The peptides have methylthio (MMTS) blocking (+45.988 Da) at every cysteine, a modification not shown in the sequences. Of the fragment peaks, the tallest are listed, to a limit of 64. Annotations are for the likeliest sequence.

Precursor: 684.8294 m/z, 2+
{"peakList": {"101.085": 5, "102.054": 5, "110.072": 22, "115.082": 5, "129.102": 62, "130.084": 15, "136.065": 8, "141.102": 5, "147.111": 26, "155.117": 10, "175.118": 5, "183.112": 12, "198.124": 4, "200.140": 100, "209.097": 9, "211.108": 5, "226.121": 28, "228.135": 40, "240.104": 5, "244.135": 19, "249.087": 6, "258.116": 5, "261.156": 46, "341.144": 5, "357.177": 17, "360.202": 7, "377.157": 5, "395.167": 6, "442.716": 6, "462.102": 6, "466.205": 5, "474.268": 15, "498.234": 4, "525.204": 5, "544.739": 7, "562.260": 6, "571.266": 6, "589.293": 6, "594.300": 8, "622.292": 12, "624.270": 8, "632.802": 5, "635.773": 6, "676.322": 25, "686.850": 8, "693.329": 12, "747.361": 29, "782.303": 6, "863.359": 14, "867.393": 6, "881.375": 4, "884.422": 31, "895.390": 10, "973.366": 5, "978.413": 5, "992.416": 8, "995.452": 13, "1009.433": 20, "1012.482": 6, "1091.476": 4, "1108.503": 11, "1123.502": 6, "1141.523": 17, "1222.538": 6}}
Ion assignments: 102.05 -> immonium E, 110.07 -> immonium H, 129.10 -> y1-18, 147.11 -> y1, 200.14 -> a2, 211.11 -> b2-17, 228.14 -> b2, 261.16 -> y2, 357.18 -> b3, 377.16 -> int. EQH-18, 395.17 -> int. EQH, 442.72 -> y8(2+), 466.21 -> int. EQHA, 474.27 -> y4, 498.23 -> y9-17(2+), 562.26 -> y10-18(2+), 571.27 -> y10(2+), 589.29 -> y5, 594.30 -> a5, 622.29 -> b5, 676.32 -> y6, 693.33 -> b6, 747.36 -> y7, 867.39 -> y8-17, 884.42 -> y8, 895.39 -> b8, 992.42 -> b9-17, 995.45 -> y9-17, 1009.43 -> b9, 1012.48 -> y9, 1091.48 -> b10-17, 1108.50 -> b10, 1123.50 -> y10-18, 1141.52 -> y10, 1222.54 -> b11
Peptide candidates:
1. NIEQHASDNVNK - 99%
Mods: none
Formula: C55H89N19O22
Calculated monoisotopic mass: 1367.6430 Da
Error: +0.9 ppm
Bond coverage: 10 of 11
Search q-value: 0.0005
Residues the ladder does not order: N1-I2

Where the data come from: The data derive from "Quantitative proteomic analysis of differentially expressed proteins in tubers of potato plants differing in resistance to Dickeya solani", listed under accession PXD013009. The specimen is from Solanum tuberosum. Sample details: material: tuber tissue. The proteins underwent trypsin digestion. MS/MS acquired on Q Exactive.